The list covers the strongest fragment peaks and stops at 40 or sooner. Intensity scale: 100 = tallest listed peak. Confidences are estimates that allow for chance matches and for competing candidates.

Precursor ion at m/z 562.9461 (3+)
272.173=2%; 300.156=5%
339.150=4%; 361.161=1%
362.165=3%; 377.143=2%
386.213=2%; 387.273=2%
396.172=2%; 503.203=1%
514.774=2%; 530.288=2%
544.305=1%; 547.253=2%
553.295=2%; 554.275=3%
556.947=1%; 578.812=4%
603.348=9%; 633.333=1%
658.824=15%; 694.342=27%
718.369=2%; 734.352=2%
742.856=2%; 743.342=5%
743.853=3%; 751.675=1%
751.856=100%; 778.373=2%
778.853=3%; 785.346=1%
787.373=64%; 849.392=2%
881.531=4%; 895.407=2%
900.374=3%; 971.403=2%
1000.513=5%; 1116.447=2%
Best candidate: LADAC[+57.0215]RPANDSELVR (confidence 99%)
Mods: carbamidomethylation on C5; Formula: C68H115N23O25S; Calculated mass: 1685.8155 Da; Matched intensity: 82%; Taxon: Myxococcus xanthus; Measured neutral mass: 1685.816 Da; Order taken from the database: P7-N9, S11-E12, L13-R15
Peak labels:
272.173=2% = none; 300.156=5% = b3
339.150=4% = none; 361.161=1% = none
362.165=3% = none; 377.143=2% = none
386.213=2% = none; 387.273=2% = y3
396.172=2% = none; 503.203=1% = int(DAC[+57.0215]R)
514.774=2% = none; 530.288=2% = none
544.305=1% = none; 547.253=2% = none
553.295=2% = none; 554.275=3% = none
556.947=1% = precursor-18^3+; 578.812=4% = y10^2+
603.348=9% = y5; 633.333=1% = none
658.824=15% = y11^2+; 694.342=27% = y12^2+
718.369=2% = y6; 734.352=2% = none
742.856=2% = y13-18^2+; 743.342=5% = y13-17^2+
743.853=3% = none; 751.675=1% = none
751.856=100% = y13^2+; 778.373=2% = y14-18^2+
778.853=3% = none; 785.346=1% = none
787.373=64% = y14^2+; 849.392=2% = none
881.531=4% = none; 895.407=2% = none
900.374=3% = none; 971.403=2% = none
1000.513=5% = y9; 1116.447=2% = none

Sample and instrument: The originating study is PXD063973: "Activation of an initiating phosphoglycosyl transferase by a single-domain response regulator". Sample species: Myxococcus xanthus DK 1622. Experimental condition: strain: DK1622 background; material: cells. Proteins were cut into peptides with trypsin. Setup: Orbitrap Exploris 480, HCD.